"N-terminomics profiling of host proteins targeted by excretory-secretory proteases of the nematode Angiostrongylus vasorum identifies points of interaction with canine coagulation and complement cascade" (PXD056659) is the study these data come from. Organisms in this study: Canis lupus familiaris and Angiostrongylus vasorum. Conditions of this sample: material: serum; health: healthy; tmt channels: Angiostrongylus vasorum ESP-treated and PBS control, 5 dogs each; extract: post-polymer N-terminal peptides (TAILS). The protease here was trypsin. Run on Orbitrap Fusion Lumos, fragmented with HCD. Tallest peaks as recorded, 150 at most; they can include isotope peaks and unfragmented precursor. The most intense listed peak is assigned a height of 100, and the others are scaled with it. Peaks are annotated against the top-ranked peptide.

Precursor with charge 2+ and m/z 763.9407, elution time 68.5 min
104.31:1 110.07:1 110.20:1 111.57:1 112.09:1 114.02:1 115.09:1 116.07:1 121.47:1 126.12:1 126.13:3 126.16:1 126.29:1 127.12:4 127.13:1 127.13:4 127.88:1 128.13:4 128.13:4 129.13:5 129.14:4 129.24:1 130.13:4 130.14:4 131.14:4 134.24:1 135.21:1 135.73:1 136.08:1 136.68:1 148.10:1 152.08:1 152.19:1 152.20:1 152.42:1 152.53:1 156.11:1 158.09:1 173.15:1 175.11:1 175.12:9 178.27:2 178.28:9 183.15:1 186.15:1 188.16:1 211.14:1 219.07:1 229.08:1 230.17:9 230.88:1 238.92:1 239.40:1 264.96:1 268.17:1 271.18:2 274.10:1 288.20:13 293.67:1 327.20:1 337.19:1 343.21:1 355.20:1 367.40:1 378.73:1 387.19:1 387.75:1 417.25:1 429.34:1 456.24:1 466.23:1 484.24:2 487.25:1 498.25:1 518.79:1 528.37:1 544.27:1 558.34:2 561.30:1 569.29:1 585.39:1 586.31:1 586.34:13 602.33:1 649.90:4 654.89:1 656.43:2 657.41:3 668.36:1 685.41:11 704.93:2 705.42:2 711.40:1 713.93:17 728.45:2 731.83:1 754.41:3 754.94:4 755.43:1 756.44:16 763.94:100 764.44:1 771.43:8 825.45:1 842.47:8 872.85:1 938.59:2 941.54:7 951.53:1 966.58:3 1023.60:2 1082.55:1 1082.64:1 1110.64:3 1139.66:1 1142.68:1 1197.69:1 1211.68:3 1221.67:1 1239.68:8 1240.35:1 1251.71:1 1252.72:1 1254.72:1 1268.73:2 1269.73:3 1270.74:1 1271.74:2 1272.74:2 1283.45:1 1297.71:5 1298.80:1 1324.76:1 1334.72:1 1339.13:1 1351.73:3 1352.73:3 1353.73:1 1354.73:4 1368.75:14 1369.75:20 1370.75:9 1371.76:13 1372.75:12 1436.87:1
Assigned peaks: 175.12 is y(1) +R, 288.20 is y(2) +L, 417.25 is y(3) +E, 561.30 is y(5) +GS, 771.43 is y(7) +PL, 842.47 is y(8) +A, 941.54 is y(9) +V, 586.34 is b(2) +(+229.16)-QK(+100.02), 685.41 is b(3) +V, 756.44 is b(4) +A, 966.58 is b(6) +PL, 1023.60 is b(7) +G, 1110.64 is b(8) +S, 1239.68 is b(9) +E, 158.09 is y(1)-NH3, 271.18 is y(2)-NH3, 487.25 is y(4)-NH3, 544.27 is y(5)-NH3, 754.41 is y(7)-NH3, 825.45 is y(8)-NH3, 1221.67 is b(9)-H2O, 558.34 is a(2), 657.41 is a(3), 728.45 is a(4), 938.59 is a(6), 1082.64 is a(8), 1211.68 is a(9), 754.94 is prec-H2O²⁺, 755.43 is prec-NH3²⁺, 763.94 is prec²⁺, 183.15 is int(PL-CO), 211.14 is int(PL), 268.17 is int(VAP), 274.10 is int(GSE), 355.20 is int(PLGS), 387.19 is int(LGSE), 484.24 is int(PLGSE), 112.09 is imm R-NH3, 230.17 is intact tag, 126.12 is tag reporter, 126.13 is tag reporter, 127.12 is tag reporter, 127.13 is tag reporter, 127.13 is tag reporter, 128.13 is tag reporter, 128.13 is tag reporter, 129.13 is tag reporter, 129.14 is tag reporter, 130.13 is tag reporter, 130.14 is tag reporter, 131.14 is tag reporter, 764.44 is prec²⁺+i
Suggested sequence: (+229.16)-QK(+100.02)VAPLGSELR
Confidence: fairly confident, 90%
Modifications: a TMT 6/10/11-plex tag on the N-terminus and succinylation on K2; Molecular formula: C64[13C]4H116N17[15N]O21; Calculated mass: 1525.8667 Da; Error: +0.1 ppm; Explained intensity: 62%; Bonds covered: 8 of 10; Protein: Apolipoprotein A-I (APOA1, P02648); Position in protein: 140-150; Neutral mass: 1525.867 Da; Residues the ladder does not order: Q1-K2, P5-L6